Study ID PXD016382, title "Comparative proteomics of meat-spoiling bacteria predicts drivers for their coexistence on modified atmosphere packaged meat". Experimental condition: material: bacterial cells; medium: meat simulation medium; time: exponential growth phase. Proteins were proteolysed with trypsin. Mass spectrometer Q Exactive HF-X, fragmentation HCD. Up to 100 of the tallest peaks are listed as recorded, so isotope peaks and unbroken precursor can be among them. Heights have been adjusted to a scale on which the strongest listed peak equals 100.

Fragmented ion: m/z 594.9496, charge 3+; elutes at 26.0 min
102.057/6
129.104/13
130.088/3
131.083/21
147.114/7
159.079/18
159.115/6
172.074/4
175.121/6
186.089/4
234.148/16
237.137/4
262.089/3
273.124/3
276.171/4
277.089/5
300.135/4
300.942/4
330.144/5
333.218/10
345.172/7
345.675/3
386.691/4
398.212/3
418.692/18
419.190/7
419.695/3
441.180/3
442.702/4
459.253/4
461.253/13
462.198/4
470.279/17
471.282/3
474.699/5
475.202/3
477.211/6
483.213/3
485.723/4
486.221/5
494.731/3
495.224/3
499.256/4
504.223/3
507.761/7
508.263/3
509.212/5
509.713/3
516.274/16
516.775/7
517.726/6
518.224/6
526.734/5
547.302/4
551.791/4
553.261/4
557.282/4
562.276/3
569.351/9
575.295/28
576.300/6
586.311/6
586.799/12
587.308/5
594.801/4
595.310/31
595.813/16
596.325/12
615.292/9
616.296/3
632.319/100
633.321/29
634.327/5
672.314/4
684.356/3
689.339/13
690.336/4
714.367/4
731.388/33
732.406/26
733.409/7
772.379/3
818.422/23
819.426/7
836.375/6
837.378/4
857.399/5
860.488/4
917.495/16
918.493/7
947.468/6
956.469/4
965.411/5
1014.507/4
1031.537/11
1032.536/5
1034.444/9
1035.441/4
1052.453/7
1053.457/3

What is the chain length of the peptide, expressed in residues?
16 residues long.

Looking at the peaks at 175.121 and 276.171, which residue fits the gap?
Subtraction gives 101.050, which matches the residue mass of threonine (T) (101.048).

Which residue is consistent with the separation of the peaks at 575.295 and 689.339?
Subtraction gives 114.044, which matches the residue mass of asparagine (N) (114.043).

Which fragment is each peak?
- y1 +R, 175.121
- y2 +T, 276.171
- y4 +GQ, 461.253
- y6 +GN, 632.319
- y7 +V, 731.388
- y8 +S, 818.422
- y9 +E, 947.468
- b5, 575.295
- b6 +N, 689.339
- b6^2, 345.172
- b7 +M(ox), 836.375
- b7^2, 418.692
- b8 +E, 965.411
- b8^2, 483.213
- b9 +S, 1052.453
- b9^2, 526.734
- y6-17, 615.292
- y7-17, 714.367
- b4-64, 398.212
- b5-18, 557.282
- b6-17, 672.314
- b7-64, 772.379
- b8-17^2, 474.699
- b9-18, 1034.444
- b9-18^2, 517.726
- a5, 547.302
- GN internal, 172.074
- GQ internal, 186.089
- NM(ox) internal, 262.089
- EM(ox) internal, 277.089
- NGQ internal, 300.135
- imm E, 102.057
- b6^2 isotope, 345.675
- b7^2 isotope, 419.190
- b7^2 2nd isotope, 419.695
- b8-17^2 isotope, 475.202
- b9-18^2 isotope, 518.224
- b5 isotope, 576.300
- y6-17 isotope, 616.296
- y6 isotope, 633.321
- y6 2nd isotope, 634.327
- b6 isotope, 690.336
- y8 isotope, 819.426
- b7 isotope, 837.378
- b9-18 isotope, 1035.441
- b9 isotope, 1053.457

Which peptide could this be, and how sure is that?
KGEM(ox)INM(ox)ESVGNGQTR, confident, 99%
Apparently also in the isolation window: SANGQYVHVSK, charge 2, m/z 595.31; its peaks: y1 147.114, b2 159.079, y2 234.148, b3 273.124, b4 330.144, y3 333.218, y4 470.279, y5 569.351, b8 857.399, y8 917.495, b9 956.469, y9 1031.537